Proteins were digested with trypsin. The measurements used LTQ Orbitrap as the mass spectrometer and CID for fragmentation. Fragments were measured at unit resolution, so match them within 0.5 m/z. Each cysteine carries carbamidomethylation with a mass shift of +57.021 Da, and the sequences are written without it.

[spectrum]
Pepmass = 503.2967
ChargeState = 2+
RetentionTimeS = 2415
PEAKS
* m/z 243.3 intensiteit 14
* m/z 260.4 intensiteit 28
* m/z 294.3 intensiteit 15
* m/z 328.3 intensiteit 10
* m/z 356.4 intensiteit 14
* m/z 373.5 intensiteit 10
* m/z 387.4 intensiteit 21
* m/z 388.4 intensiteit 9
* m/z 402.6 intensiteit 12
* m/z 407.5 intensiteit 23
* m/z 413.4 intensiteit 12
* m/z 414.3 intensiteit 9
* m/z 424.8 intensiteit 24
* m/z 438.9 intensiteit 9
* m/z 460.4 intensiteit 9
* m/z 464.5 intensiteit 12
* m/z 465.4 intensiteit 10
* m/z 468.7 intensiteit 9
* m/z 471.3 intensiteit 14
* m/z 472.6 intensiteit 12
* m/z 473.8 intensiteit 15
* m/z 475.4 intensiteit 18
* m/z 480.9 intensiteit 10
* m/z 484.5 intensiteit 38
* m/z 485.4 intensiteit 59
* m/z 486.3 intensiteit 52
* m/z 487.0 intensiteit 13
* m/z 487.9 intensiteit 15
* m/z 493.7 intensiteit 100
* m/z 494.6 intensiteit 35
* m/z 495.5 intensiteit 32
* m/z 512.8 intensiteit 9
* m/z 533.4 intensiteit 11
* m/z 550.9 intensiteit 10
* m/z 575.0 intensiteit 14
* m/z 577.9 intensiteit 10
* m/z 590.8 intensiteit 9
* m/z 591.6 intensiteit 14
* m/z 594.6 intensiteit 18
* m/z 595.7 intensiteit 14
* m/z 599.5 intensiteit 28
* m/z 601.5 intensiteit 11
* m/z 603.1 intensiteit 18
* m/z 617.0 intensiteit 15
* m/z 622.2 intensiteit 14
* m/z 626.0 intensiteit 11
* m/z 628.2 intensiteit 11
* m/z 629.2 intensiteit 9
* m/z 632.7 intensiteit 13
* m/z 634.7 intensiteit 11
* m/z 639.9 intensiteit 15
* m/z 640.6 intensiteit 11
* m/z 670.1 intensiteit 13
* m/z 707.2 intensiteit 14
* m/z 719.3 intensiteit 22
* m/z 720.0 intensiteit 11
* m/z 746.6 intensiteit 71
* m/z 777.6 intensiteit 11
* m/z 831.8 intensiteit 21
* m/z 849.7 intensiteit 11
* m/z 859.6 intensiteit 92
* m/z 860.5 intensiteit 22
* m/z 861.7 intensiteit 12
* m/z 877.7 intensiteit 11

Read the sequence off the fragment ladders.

Precursor neutral mass is 1004.579 Da (m/z 503.2967, charge state 2+).

y ladder (C-terminus first), start = water + proton (19.018):
y2 260.4: +241.4 = a gap (could be K/Q + L/I, in either order)
y3 407.5: +147.1 = F
y4 464.5: +57.0 = G
y6 634.7: +170.2 = a gap (could be A + V, or G + L/I, in either order)
y8 849.7: +215.0 = a gap (could be K/Q + S, or N + T, in either order)
End of the y ladder to MH+: 155.9 = R

b ladder (N-terminus first), start = proton (1.007):
b ion 485.4: +484.4 = an open gap
b ion 599.5: +114.1 = perhaps N, or G + G
b ion 746.6: +147.1 = F
b ion 859.6: +113.0 = L/I
Taking water and the last b ion from MH+ leaves 128.0 = K/Q

b 485.4 plus y 634.7 differs from the neutral mass plus two protons by 113.5 = L/I
b 485.4 plus y 464.5 differs from the neutral mass plus two protons by 56.7 = G

Together the steps give R[215.0 Da]LGGFL(K/Q), with each open stretch written as its mass. Leu and Ile weigh the same, so both are written L.

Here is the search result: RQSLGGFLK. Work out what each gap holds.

215.0 Da is QS, whose residues add up to 215.091.
Calculated mass 1004.577 Da; observed 1004.579 Da.

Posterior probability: 0.95
Assignments: 243.3 = y2-NH3 or b4^2; 260.4 = y2; 407.5 = y3; 464.5 = y4; 485.4 = b4; 599.5 = b6; 634.7 = y6; 746.6 = b7; 849.7 = y8; 859.6 = b8; 860.5 = b8+i